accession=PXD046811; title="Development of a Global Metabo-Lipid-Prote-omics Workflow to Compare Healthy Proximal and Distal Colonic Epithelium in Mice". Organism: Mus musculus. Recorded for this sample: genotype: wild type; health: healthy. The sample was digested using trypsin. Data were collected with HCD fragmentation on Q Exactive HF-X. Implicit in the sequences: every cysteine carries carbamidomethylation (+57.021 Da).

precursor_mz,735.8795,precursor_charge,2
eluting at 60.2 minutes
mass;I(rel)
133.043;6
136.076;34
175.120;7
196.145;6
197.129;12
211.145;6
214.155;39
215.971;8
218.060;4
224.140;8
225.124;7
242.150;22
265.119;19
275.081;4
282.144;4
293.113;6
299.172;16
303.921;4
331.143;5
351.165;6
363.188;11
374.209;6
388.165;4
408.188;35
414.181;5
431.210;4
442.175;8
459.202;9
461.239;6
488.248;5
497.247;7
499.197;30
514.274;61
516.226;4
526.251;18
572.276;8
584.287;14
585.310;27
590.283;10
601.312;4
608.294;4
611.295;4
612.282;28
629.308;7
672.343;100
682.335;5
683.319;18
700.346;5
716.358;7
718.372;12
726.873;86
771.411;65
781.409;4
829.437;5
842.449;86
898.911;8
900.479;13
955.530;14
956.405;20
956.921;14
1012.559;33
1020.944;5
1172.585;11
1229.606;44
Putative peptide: QLGCGLAVSAPGNAR
Reliability: 99%
Chemical formula: C60H103N21O20S
Theoretical neutral mass: 1469.7409 Da
Error: +2.4 ppm
Observed mass: 1469.744 Da
Stretches of unproven order: Q1-L2, P11-A14
Peak labels: y1 +R (175.12), y5 (514.27), y6 +A (585.31), y7 +S (672.34), y8 +V (771.41), y9 +A (842.45), y10 +L (955.53), y11 +G (1012.56), y12 +C (1172.59), y13 +G (1229.61), b2 +QL (242.15), b3 +G (299.17), b4 +C (459.20), b5 +G (516.23), b6 +L (629.31), b7 +A (700.35), y5-NH3 (497.25), b2-H2O (224.14), b2-NH3 (225.12), b3-NH3 (282.14), b4-NH3 (442.18), b5-NH3 (499.20), b6-H2O (611.30), b6-NH3 (612.28), b7-H2O (682.34), b7-NH3 (683.32), b8-H2O (781.41), a2 (214.16), a4 (431.21), a6 (601.31), precursor-H2O++ (726.87), int GC (218.06), int GCG (275.08), int LGC (331.14), int LGCG (388.17), Imm-C(cam) (133.04)
Probable second peptide in the scan: VGAENVAIVEPSER, charge 2, m/z 735.38; its peaks: y4 (488.25), y6 (716.36), y7 (829.44), y8 (900.48)